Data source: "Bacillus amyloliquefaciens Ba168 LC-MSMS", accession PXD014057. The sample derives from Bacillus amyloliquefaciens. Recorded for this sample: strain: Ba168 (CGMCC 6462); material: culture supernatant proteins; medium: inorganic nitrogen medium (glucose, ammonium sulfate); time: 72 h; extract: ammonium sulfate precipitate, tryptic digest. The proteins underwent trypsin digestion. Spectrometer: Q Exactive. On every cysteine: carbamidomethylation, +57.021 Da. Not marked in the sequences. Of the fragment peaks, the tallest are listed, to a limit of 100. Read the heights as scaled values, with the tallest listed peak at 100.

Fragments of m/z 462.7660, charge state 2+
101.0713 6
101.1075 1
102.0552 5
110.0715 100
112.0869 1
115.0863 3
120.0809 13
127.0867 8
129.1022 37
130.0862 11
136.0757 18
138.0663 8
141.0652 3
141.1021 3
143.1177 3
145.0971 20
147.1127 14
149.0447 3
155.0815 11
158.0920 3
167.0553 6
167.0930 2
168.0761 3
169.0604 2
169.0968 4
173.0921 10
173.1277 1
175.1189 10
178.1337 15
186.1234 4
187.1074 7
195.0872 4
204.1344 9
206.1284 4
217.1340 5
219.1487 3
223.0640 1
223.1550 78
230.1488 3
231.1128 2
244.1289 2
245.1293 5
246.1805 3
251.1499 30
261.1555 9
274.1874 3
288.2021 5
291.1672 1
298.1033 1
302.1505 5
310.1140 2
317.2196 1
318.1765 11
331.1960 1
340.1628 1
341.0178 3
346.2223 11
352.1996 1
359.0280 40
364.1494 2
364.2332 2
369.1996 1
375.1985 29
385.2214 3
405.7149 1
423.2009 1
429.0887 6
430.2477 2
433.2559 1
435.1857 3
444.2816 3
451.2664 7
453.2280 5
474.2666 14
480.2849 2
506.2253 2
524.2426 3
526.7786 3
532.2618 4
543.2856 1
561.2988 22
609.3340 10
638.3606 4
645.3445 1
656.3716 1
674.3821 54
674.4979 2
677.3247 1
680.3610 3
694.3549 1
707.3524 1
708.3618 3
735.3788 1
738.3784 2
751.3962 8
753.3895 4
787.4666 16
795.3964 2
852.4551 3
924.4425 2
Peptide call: HILSVGGGGK - 0.99
Modified residues: none
Elemental formula: C40H69N13O12
Calculated mass: 923.5189 Da
Precursor mass error: -1.5 ppm
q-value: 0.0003
Observed mass: 923.517 Da
Peak identities:
101.1075 → immonium K
110.0715 → immonium H
129.1022 → y1-H2O
130.0862 → y1-NH3
147.1127 → y1
186.1234 → y2-H2O
187.1074 → y2-NH3
204.1344 → y2
223.1550 → a2
244.1289 → y3-NH3
251.1499 → b2
261.1555 → y3
318.1765 → y4
346.2223 → b3-H2O
352.1996 → b8-H2O²⁺
364.2332 → b3
375.1985 → y5
433.2559 → b4-H2O
451.2664 → b4
474.2666 → y6
543.2856 → y7-H2O
561.2988 → y7
656.3716 → y8-H2O
674.3821 → y8
787.4666 → y9